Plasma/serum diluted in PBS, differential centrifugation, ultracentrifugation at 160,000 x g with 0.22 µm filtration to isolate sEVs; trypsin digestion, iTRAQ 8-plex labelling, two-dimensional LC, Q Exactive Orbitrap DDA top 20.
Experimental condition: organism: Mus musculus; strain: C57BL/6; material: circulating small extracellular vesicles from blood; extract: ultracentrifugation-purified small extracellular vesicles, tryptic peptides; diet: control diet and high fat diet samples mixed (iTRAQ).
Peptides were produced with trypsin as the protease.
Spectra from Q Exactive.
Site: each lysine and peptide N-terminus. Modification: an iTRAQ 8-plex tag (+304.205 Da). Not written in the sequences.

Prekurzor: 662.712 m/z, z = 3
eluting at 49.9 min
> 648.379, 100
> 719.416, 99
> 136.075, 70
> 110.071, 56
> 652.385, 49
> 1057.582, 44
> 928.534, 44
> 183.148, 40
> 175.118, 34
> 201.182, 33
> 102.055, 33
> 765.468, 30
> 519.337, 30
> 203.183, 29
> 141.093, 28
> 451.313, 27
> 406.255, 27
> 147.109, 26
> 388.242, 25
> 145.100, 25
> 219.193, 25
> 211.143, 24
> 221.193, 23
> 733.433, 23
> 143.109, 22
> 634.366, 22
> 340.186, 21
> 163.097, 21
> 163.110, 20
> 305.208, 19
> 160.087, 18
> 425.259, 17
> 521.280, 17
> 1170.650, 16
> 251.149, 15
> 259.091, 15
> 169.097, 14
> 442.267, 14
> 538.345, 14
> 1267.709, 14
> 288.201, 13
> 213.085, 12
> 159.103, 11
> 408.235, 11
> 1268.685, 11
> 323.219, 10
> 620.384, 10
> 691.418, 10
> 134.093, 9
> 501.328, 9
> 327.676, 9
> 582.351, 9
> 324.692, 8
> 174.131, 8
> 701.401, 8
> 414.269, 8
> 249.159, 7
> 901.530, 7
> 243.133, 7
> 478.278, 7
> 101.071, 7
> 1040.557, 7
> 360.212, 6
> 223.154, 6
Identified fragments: 102.055 = immonium E | 110.071 = immonium H | 136.075 = immonium Y | 169.097 = int AP | 175.118 = y(1) | 183.148 = int PL-CO | 211.143 = int PL | 223.154 = int LH-CO | 243.133 = int LE | 251.149 = int LH | 288.201 = y(2) | 340.186 = int PLE | 406.255 = b(1) | 408.235 = y(3)-NH3 | 425.259 = y(3) | 478.278 = int INLH | 501.328 = b(2)-H2O | 519.337 = b(2) | 538.345 = y(4) | 620.384 = a(3) | 634.366 = y(10) 2+ | 648.379 = b(3) | 652.385 = y(5) | 701.401 = b(4)-H2O | 719.416 = b(4) | 765.468 = y(6) | 928.534 = y(7) | 1040.557 = y(8)-NH3 | 1057.582 = y(8) | 1170.650 = y(9) | 1267.709 = y(10)
Ranking: {"TLEAPLEYINLHIR": 0.99}
Modifications: only the fixed ones | Elemental formula: C84[13C]7H148N23[15N]O25 | Order taken from the database: none